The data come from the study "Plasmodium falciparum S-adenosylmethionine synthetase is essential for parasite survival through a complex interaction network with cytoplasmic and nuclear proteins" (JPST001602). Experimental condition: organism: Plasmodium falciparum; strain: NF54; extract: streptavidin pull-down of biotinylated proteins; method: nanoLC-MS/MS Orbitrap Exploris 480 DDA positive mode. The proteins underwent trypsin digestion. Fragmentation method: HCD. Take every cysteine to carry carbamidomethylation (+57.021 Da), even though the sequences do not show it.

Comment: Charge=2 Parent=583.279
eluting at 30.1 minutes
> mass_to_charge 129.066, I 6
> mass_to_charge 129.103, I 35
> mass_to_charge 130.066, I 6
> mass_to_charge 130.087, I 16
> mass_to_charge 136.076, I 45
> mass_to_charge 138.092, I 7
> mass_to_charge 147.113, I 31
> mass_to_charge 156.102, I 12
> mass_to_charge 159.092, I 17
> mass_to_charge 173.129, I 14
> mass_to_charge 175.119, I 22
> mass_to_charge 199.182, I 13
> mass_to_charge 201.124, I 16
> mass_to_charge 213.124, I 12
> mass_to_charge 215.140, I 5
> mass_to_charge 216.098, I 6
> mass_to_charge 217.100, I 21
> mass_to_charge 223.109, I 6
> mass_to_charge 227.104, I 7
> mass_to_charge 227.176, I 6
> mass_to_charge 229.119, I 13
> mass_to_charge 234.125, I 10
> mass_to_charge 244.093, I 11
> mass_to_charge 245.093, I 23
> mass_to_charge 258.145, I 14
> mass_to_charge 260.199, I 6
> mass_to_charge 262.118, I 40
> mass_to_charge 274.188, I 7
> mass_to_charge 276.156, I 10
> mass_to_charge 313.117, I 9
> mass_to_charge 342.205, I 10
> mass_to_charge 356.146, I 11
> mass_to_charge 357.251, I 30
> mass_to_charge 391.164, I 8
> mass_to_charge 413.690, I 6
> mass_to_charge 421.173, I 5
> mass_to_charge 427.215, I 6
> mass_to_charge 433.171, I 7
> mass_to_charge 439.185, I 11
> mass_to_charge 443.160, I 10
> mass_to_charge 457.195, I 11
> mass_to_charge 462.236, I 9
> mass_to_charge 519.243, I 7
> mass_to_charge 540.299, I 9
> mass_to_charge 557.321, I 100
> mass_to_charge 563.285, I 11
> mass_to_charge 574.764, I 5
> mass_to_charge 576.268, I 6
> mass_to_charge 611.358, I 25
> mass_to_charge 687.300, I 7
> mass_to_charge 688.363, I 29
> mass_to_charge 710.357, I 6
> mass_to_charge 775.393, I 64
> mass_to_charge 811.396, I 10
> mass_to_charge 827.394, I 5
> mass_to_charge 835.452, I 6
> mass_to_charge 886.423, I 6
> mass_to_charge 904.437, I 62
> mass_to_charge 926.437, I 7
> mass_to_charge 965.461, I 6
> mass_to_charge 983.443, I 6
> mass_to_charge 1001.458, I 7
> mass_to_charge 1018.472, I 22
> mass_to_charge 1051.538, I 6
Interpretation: FNESMPWVR, secure
Mods: none | Chemical formula: C53H76N14O14S | Monoisotopic mass: 1164.5386 Da | Explained intensity: 45% | Cleavages seen: 7 of 8 | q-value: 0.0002 | Precursor neutral mass: 1164.543 Da | Stretches of unproven order: P6-W7
Fragment matches:
y(1) 175.119
y(2) 274.188
y(4) 557.321
y(5) 688.363
y(6) 775.393
y(7) 904.437
y(8) 1018.472
b(2) 262.118
b(3) 391.164
y(4)-17 540.299
y(7)-18 886.423
y(8)-17 1001.458
b(2)-17 245.093
a(2) 234.125
precursor-17^2+ 574.764
int NE-28 216.098
int NE 244.093
W immonium 159.092